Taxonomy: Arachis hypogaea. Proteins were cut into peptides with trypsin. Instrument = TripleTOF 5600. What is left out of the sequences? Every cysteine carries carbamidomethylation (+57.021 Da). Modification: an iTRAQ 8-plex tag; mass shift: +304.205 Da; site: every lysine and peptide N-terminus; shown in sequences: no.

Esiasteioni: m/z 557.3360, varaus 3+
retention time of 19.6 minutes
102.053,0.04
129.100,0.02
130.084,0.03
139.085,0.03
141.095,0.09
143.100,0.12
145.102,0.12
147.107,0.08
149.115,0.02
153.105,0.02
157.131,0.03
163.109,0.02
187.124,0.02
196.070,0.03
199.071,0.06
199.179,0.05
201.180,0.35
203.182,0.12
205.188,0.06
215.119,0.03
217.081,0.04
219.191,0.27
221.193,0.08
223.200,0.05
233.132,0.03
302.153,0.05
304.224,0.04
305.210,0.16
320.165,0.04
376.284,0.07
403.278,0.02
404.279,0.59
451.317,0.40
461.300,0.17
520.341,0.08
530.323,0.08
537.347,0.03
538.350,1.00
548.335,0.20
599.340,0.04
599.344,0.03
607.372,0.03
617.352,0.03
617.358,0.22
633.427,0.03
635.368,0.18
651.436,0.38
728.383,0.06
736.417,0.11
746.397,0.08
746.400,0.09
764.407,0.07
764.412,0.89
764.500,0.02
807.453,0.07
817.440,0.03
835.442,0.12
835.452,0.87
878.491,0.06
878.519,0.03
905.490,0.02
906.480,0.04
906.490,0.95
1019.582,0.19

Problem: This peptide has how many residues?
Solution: A total of 11 residues.

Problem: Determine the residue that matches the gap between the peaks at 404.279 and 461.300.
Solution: gap=57.021; residue=glycine (G); residue mass=57.021

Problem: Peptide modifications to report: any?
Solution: No, none.

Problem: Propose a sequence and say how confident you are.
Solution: VGSSEAALLSK (very high)

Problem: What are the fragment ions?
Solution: 102.053 immonium E | 199.071 SE-H2O internal | 217.081 SE internal | 305.210 cleaved tag | 376.284 a(1) | 404.279 b(1) | 451.317 y(1) | 461.300 b(2) | 520.341 a(3) | 530.323 b(3)-H2O | 538.350 y(2) | 548.335 b(3) | 607.372 a(4) | 617.358 b(4)-H2O | 633.427 y(3)-H2O | 635.368 b(4) | 651.436 y(3) | 736.417 a(5) | 746.400 b(5)-H2O | 764.407 b(5) | 807.453 a(6) | 817.440 b(6)-H2O | 835.442 b(6) | 878.491 a(7) | 906.480 b(7) | 1019.582 b(8)

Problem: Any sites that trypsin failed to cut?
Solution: Zero.

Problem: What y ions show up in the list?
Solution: y1, y2 and y3.